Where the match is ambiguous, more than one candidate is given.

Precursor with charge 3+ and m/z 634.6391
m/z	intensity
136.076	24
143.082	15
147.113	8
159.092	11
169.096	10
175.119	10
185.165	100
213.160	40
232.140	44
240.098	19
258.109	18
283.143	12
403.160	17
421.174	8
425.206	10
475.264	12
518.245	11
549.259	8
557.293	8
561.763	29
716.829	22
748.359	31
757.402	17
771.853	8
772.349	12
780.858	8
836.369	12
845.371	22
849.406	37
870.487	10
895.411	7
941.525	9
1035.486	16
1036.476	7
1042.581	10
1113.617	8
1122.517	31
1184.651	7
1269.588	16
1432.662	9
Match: LVEQYFSWTGTDKDGR
Probability: 99%
Elemental formula: C85H124N22O28
Precursor error: -0.0 ppm
Matched intensity: 79%
Cleavages seen: 11 of 15
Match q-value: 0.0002
Organism: Psylliodes chrysocephalus
Precursor neutral mass: 1900.895 Da
Explained peaks:
175.119	y1
232.140	y2
475.264	y4
748.359	y7
849.406	y8
425.206	y8 2+
1035.486	y9
518.245	y9 2+
1122.517	y10
561.763	y10 2+
1269.588	y11
1432.662	y12
716.829	y12 2+
780.858	y13 2+
213.160	b2
771.853	y13-H2O 2+
772.349	y13-NH3 2+
836.369	y14-H2O 2+
1036.476	b8-NH3
185.165	a2
240.098	internal-EQ-H2O
258.109	internal-EQ
403.160	internal-EQY-H2O
421.174	internal-EQY
136.076	Y immonium
159.092	W immonium

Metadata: Species: Psylliodes chrysocephalus. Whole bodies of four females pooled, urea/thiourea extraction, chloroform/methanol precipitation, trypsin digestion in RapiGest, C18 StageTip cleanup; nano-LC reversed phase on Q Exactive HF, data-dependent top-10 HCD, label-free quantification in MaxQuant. Conditions of this sample: material: whole body, adult females (pool of 4). Enzymatic digestion was performed using trypsin. Ion dissociation was performed by HCD.